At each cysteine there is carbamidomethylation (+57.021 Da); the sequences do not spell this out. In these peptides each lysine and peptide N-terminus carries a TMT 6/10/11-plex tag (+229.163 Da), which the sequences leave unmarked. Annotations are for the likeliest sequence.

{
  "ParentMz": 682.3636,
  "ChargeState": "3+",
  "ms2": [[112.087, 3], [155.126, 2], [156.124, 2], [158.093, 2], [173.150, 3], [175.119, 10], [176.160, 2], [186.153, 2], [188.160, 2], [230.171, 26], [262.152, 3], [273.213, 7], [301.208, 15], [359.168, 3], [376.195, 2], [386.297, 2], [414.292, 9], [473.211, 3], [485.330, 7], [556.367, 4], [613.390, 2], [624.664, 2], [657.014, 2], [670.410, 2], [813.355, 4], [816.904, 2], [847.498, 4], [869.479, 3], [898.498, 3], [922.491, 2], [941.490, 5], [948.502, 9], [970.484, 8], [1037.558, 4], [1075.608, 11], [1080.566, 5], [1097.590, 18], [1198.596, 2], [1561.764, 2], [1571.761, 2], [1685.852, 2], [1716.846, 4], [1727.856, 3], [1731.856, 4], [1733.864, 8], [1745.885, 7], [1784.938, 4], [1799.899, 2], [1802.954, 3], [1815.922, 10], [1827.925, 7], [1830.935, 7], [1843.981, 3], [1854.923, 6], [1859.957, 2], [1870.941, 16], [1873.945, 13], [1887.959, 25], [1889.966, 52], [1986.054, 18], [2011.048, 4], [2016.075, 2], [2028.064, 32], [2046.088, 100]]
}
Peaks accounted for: 112.087 immonium R-NH3, 158.093 y1-NH3, 175.119 y1, 230.171 tag ion, 262.152 y2, 273.213 a1, 301.208 b1, 359.168 y3-NH3, 376.195 y3, 386.297 a2, 414.292 b2, 473.211 y4-NH3, 485.330 b3, 556.367 b4, 613.390 b5, 670.410 b6, 847.498 y5, 948.502 b8, 1080.566 y7-NH3, 1097.590 y7, 1198.596 b10, 1727.856 y14-NH3
Possible sequences: {"ALAAGGYDVEKNNSR + a sodium ion in place of a proton (+21.982 Da) (site open)": "90%"}
Species: Homo sapiens
Neutral mass: 2044.069 Da

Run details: Sampled organism(s): Homo sapiens. The protein sample was treated with trypsin for digestion. Analysis was carried out on Q Exactive HF-X. Note that fragments of known charge are reported as if singly charged.